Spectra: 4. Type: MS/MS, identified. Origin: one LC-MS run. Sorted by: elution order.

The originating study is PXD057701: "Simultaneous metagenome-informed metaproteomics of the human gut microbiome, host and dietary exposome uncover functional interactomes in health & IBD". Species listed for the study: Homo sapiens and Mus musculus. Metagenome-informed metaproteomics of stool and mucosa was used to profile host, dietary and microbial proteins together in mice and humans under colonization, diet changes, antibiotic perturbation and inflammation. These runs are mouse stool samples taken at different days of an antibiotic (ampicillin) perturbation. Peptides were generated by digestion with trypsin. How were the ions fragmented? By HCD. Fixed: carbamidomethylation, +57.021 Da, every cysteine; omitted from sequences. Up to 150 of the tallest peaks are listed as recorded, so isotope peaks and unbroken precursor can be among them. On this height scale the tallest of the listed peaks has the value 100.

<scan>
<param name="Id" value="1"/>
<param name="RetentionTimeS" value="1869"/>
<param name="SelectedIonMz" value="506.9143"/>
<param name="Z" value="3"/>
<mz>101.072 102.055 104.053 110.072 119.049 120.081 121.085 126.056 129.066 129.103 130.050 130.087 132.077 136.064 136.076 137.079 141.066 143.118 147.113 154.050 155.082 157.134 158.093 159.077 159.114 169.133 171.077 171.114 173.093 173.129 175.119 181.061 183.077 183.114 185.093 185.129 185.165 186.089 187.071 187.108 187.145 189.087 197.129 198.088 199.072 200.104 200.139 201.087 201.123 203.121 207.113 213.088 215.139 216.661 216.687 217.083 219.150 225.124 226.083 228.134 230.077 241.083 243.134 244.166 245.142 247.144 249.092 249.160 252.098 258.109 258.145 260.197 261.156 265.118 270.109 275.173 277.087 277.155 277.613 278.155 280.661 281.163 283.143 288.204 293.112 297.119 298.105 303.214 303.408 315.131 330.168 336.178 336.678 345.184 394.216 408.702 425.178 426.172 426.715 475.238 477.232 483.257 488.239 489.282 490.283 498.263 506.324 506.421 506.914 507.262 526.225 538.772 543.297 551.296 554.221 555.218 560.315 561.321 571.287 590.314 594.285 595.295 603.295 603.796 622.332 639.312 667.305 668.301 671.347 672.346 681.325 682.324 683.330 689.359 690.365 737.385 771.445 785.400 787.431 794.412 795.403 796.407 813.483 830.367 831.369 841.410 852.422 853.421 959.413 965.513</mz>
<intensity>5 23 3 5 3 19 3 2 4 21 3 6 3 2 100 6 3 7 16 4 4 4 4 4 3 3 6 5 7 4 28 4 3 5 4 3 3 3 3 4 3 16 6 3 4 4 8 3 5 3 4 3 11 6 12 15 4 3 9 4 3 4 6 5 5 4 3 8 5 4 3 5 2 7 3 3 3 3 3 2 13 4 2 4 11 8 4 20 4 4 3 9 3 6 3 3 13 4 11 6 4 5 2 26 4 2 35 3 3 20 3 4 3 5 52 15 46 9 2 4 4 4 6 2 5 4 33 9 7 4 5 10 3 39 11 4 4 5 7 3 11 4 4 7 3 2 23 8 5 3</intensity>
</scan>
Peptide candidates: {"QDAQE(-h2o)LYEAGEKR": "probable"}
Elemental formula: C64H99N19O24; Protein: Annexin A4 (Anxa4, P97429); Residues: 173-185
Peak annotations: 101.07 is a(1) | 102.06 is immonium E | 129.07 is int. AG | 136.08 is immonium Y | 137.08 is immonium Y 13C | 158.09 is y(1)-NH3 | 159.08 is int. DA-CO | 173.09 is int. EA-CO | 175.12 is y(1) | 183.08 is int. EA-H2O | 187.07 is int. DA | 197.13 is int. E(-h2o)L-CO | 200.10 is int. AQ | 201.09 is int. EA | 207.11 is int. E(-h2o)L-H2O | 225.12 is int. E(-h2o)L | 226.08 is b(2)-H2O | 245.14 is y(4) 2+ | 249.16 is int. LY-CO | 258.11 is int. EAG | 258.15 is int. EK | 265.12 is int. YE-CO | 277.16 is int. LY | 280.66 is y(5) 2+ | 281.16 is y(5) 2+ 13C | 293.11 is int. YE | 297.12 is b(3)-H2O | 298.11 is b(3)-NH3 | 303.21 is y(2) | 315.13 is b(3) | 336.18 is y(6)-H2O 2+ | 336.68 is y(6)-H2O 2+ 13C | 345.18 is y(6) 2+ | 425.18 is b(4)-H2O | 426.72 is y(7) 2+ | 477.23 is int. LYEA | 483.26 is y(8) 2+ | 489.28 is y(4) | 490.28 is y(4) 13C | 506.91 is prec 3+ | 526.23 is a(5) | 538.77 is y(9) 2+ | 554.22 is b(5) | 560.32 is y(5) | 561.32 is y(5) 13C | 594.29 is y(10)-NH3 2+ | 639.31 is a(6) | 667.31 is b(6) | 671.35 is y(6)-H2O | 672.35 is y(6)-H2O 13C | 689.36 is y(6) | 690.37 is y(6) 13C | 830.37 is b(7) | 831.37 is b(7) 13C | 852.42 is y(7) | 853.42 is y(7) 13C | 959.41 is b(8) | 965.51 is y(8)

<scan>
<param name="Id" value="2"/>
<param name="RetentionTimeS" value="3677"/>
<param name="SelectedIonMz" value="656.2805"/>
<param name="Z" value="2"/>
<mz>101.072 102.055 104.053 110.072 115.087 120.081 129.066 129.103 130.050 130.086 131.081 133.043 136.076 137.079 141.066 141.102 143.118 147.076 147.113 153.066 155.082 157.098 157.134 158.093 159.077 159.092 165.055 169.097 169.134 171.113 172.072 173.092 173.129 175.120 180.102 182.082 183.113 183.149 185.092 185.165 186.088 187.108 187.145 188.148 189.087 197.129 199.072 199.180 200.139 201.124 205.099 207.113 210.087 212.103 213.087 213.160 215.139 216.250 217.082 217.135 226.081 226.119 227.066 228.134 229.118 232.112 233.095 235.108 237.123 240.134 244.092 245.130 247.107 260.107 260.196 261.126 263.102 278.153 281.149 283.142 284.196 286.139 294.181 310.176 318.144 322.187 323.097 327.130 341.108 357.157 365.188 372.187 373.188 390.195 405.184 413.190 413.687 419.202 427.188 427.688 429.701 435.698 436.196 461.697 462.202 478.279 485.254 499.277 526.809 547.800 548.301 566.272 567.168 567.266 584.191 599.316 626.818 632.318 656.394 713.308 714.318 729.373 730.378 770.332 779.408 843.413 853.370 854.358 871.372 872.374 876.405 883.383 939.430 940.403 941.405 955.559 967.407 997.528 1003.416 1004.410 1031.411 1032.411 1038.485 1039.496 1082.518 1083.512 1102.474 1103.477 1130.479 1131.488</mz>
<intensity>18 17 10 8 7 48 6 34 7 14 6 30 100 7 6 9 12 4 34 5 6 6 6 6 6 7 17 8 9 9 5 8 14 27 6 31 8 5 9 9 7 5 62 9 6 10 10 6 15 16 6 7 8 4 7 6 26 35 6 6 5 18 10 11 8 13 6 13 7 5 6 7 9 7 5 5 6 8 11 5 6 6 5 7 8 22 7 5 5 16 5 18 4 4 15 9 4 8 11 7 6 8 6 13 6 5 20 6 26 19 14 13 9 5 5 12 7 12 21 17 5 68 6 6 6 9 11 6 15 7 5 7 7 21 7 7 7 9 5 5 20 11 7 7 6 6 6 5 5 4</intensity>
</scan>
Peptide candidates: {"RFDFM(ox)GTCVY": "probable"}
Elemental formula: C58H82N14O17S2
Peak annotations: 104.05 is immonium M | 120.08 is immonium F | 133.04 is immonium C(cam) | 136.08 is immonium Y | 137.08 is immonium Y 13C | 182.08 is y(1) | 281.15 is y(2) | 357.16 is b(5) 2+ | 419.20 is b(3) | 427.19 is b(7)-H2O 2+ | 427.69 is b(7)-H2O 2+ 13C | 566.27 is b(4) | 713.31 is b(5) | 770.33 is b(6) | 853.37 is b(7)-H2O | 854.36 is b(7)-NH3 | 871.37 is b(7) | 872.37 is b(7) 13C | 967.41 is b(8)-CH4SO | 1003.42 is a(8) | 1004.41 is a(8) 13C | 1031.41 is b(8) | 1032.41 is b(8) 13C | 1102.47 is a(9) | 1103.48 is a(9) 13C | 1130.48 is b(9) | 1131.49 is b(9) 13C

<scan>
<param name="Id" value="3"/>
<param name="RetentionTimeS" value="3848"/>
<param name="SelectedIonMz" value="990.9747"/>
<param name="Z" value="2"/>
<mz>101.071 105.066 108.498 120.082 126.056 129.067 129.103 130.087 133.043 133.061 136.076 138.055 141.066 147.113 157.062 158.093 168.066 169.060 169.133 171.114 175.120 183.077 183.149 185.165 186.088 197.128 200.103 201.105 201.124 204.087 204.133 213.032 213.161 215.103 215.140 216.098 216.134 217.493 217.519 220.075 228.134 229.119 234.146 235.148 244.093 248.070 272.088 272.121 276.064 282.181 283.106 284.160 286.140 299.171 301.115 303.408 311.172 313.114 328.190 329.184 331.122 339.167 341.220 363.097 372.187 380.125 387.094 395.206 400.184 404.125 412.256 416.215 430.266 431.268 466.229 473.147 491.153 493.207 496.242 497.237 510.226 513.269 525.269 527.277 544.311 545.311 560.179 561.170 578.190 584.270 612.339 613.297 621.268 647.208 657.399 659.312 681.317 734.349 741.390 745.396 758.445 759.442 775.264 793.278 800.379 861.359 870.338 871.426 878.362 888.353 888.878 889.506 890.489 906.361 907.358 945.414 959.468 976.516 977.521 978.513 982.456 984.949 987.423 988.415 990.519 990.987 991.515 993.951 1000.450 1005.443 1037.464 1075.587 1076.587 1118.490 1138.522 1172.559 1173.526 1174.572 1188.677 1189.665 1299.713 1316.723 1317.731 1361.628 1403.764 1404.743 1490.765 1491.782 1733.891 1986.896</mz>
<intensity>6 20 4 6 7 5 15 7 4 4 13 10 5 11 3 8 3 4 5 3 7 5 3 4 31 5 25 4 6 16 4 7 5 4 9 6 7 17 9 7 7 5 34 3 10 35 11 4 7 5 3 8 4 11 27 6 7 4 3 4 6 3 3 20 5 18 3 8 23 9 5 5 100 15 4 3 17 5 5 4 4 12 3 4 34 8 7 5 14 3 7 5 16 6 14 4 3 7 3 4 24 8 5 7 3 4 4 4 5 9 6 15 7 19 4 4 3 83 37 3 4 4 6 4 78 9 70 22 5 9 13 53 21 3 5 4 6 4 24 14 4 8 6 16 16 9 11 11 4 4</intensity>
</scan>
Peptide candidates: {"SCDQSSQLVSMTLNPVSK": "secure"}
Elemental formula: C80H137N23O31S2; Protein: Polymeric immunoglobulin receptor (Pigr, O70570); Residues: 521-538
Peak annotations: 101.07 is immonium Q | 129.10 is y(1)-H2O | 130.09 is y(1)-NH3 | 133.04 is immonium C(cam) | 147.11 is y(1) | 169.13 is int. PV-CO | 185.17 is int. LV-CO | 197.13 is int. PV | 213.16 is int. LV | 215.14 is int. TL | 216.10 is int. QS | 216.13 is y(2)-H2O | 220.08 is a(2) | 228.13 is int. LN | 234.15 is y(2) | 235.15 is y(2) 13C | 244.09 is int. DQ | 248.07 is b(2) | 276.06 is int. CD | 284.16 is int. PVS | 311.17 is int. NPV | 329.18 is int. SQL | 341.22 is int. QLV | 363.10 is b(3) | 404.13 is int. CDQ | 412.26 is y(4)-H2O | 416.22 is int. SSQL | 430.27 is y(4) | 431.27 is y(4) 13C | 473.15 is b(4)-H2O | 491.15 is b(4) | 527.28 is y(5)-NH3 | 544.31 is y(5) | 545.31 is y(5) 13C | 560.18 is b(5)-H2O | 561.17 is b(5)-NH3 | 578.19 is b(5) | 647.21 is b(6)-H2O | 657.40 is y(6) | 758.45 is y(7) | 759.44 is y(7) 13C | 775.26 is b(7)-H2O | 793.28 is b(7) | 888.35 is b(8)-H2O | 906.36 is b(8) | 907.36 is b(8) 13C | 976.52 is y(9) | 977.52 is y(9) 13C | 982.46 is prec-NH3 2+ | 987.42 is b(9)-H2O | 1005.44 is b(9) | 1075.59 is y(10) | 1076.59 is y(10) 13C | 1188.68 is y(11) | 1299.71 is y(12)-NH3 | 1316.72 is y(12) | 1317.73 is y(12) 13C | 1403.76 is y(13) | 1733.89 is y(16)

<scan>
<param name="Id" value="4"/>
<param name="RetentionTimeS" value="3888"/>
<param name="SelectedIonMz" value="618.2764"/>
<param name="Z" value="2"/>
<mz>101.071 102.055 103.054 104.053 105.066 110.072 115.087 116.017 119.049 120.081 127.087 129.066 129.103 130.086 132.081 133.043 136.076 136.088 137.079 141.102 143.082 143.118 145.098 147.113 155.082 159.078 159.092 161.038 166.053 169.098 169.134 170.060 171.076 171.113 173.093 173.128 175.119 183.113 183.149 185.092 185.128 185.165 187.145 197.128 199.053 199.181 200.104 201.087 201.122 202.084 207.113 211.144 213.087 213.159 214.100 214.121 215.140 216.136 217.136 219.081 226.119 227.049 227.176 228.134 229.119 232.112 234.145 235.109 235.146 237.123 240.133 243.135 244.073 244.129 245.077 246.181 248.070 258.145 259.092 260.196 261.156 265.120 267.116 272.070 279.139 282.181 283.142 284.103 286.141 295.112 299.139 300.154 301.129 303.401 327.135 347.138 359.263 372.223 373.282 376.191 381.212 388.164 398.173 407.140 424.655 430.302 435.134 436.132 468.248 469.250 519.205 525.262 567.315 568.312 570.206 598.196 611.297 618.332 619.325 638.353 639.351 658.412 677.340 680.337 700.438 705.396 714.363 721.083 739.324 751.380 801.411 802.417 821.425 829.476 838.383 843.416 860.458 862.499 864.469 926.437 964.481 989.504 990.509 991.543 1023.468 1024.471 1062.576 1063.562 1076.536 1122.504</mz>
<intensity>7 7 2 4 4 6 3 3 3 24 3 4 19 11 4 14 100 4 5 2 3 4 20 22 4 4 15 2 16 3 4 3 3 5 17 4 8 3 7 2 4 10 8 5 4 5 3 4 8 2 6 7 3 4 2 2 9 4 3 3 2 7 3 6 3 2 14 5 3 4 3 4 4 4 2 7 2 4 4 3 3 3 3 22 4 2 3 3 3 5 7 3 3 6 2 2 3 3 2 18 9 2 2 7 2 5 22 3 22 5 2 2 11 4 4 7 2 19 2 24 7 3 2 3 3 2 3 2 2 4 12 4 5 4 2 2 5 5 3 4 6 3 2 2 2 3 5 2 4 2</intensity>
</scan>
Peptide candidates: {"CQ(-nh3)YYAVSFSK": "probable"}
Elemental formula: C57H78N12O17S; Protein: Dipeptidyl peptidase 4 (Dpp4, P28843); Residues: 448-457
Peak annotations: 120.08 is immonium F | 129.10 is y(1)-H2O | 130.09 is y(1)-NH3 | 133.04 is a(1) | 136.08 is immonium Y | 137.08 is immonium Y 13C | 143.12 is int. AV-CO | 147.11 is y(1) | 171.11 is int. AV | 207.11 is int. YA-CO | 216.14 is y(2)-H2O | 234.15 is y(2) | 235.11 is int. YA | 235.15 is y(2) 13C | 240.13 is int. AVS-H2O | 244.07 is a(2) | 258.15 is int. AVS | 272.07 is b(2) | 299.14 is int. YY-CO | 327.14 is int. YY | 381.21 is y(3) | 398.17 is int. YYA | 407.14 is a(3) | 435.13 is b(3) | 468.25 is y(4) | 469.25 is y(4) 13C | 567.32 is y(5) | 570.21 is a(4) | 598.20 is b(4) | 638.35 is y(6) | 639.35 is y(6) 13C | 801.41 is y(7) | 802.42 is y(7) 13C | 964.48 is y(8)